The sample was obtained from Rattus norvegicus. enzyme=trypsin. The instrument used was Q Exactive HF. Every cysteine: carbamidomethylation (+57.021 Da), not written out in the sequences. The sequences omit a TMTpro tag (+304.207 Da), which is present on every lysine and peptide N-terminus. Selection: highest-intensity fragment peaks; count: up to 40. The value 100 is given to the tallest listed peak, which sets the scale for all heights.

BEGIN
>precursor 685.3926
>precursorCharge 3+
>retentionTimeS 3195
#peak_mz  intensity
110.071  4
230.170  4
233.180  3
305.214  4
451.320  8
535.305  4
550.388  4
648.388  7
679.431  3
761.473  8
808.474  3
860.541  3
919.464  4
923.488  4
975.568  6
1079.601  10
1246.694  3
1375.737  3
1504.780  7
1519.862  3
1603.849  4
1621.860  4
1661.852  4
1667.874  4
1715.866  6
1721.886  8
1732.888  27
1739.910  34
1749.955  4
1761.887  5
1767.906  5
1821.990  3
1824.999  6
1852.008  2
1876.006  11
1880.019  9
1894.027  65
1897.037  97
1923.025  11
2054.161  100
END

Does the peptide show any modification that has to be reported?
Modifications to report: none.

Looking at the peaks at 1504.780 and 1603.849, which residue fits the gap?
The observed gap, 99.069, agrees with the residue mass of valine (V), 99.068.

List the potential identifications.
TELLVDRDEEVK
How sure: firm
Could also be: none

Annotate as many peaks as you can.
305.214  cleaved tag
451.320  y(1)
535.305  b(2)
550.388  y(2)
648.388  b(3)
679.431  y(3)
761.473  b(4)
808.474  y(4)
860.541  b(5)
975.568  b(6)
1079.601  y(6)
1246.694  b(8)
1375.737  b(9)
1504.780  b(10)
1519.862  y(10)
1603.849  b(11)
2054.161  p

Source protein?
ethanolamine kinase (Etnk1, A6IMX1), residues 84 to 95.